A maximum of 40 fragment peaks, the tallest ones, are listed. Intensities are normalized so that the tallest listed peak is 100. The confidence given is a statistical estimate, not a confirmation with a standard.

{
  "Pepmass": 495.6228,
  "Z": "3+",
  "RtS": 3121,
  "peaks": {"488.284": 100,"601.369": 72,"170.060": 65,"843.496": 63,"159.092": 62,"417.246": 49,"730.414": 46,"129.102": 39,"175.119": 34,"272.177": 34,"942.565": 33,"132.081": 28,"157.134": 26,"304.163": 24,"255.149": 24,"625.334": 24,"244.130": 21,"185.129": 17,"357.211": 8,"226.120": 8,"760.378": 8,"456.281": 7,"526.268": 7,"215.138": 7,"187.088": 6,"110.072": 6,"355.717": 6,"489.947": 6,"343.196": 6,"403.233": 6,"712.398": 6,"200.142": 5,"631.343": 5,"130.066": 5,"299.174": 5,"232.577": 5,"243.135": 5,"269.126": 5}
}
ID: WIDKVLELALER
ID confidence: firm, 99%
Mods: none
Cleavages seen: 8 of 11
Peak identities:
157.134 int. LA-CO
159.092 immonium W
175.119 y1
185.129 int. LA
215.138 int. LE-CO
243.135 int. LE
244.130 int. DK
272.177 a2
304.163 y2
343.196 int. DKV
417.246 y3
456.281 int. IDKV
488.284 y4
489.947 precursor-NH3(3+)
526.268 b4-NH3
601.369 y5
625.334 b5-NH3
712.398 y6-H2O
730.414 y6
843.496 y7
942.565 y8

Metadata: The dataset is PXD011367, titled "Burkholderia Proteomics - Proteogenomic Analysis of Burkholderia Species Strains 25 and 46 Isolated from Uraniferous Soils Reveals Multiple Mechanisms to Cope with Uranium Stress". The sample comes from Burkholderia sp. H5.7(2011). Sample details: strain: SRS-46; genome: SAMN08567954; material: cells; treatment: untreated (no uranium); dose: 0 µM uranium; time: 1 day; medium: 4 M medium with 0.04% yeast extract. Cleavage enzyme: trypsin. Data acquired on Q Exactive.